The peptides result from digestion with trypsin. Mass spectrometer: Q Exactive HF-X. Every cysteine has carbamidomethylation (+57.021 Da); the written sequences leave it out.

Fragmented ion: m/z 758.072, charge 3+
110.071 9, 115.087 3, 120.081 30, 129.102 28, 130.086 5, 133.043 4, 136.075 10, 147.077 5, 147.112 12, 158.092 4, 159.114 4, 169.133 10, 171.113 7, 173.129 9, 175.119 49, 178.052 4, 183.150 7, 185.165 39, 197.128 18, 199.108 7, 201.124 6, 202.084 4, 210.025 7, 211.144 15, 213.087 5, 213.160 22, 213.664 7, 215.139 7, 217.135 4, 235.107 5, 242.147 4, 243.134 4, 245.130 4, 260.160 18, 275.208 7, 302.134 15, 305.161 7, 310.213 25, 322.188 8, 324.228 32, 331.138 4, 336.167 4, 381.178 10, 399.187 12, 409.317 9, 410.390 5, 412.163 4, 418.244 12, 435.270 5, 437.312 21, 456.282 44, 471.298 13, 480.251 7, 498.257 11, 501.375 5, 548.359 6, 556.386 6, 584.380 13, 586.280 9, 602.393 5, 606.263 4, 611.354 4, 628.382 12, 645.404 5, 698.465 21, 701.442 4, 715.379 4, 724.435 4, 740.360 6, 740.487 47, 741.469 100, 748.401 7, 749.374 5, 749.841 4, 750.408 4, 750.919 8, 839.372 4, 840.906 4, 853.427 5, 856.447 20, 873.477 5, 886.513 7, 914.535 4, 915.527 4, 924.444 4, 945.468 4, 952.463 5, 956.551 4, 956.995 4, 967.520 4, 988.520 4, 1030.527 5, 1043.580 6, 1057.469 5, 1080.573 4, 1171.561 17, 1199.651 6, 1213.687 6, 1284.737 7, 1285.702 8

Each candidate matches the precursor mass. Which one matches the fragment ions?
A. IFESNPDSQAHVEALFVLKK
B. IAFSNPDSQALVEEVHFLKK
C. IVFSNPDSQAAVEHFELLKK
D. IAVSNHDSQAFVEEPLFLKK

C
Number of matched b and y ions: 2 for A, 2 for B, 12 for C and 3 for D.

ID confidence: near certain
Fragment ions: 110.07 = immonium H | 120.08 = immonium F | 129.10 = y1-H2O | 130.09 = y1-NH3 | 147.11 = y1 | 185.17 = a2 | 213.16 = b2 | 275.21 = y2 | 501.38 = y4 | 750.41 = y13²⁺ | 856.45 = y15²⁺ | 914.54 = y7 | 957.00 = y17²⁺ | 1030.53 = y18²⁺ | 1043.58 = y8 | 1213.69 = y10 | 1284.74 = y11